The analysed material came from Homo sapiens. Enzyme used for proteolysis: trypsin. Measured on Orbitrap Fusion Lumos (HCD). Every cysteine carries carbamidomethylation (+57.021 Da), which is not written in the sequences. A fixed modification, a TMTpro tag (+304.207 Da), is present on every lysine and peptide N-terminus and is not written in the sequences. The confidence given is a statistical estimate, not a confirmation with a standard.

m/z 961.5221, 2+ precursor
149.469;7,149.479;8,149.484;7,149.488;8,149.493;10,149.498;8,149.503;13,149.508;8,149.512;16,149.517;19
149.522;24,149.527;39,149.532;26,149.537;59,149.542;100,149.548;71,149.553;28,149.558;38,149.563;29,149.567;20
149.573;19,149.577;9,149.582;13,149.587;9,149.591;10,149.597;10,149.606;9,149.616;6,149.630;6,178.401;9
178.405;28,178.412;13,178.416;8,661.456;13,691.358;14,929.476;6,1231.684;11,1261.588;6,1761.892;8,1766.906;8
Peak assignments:
ion	m/z
y3	661.456
b4	691.358
y8	1231.684
b9	1261.588
Matches:
- AEGEPQEESPLK: tentative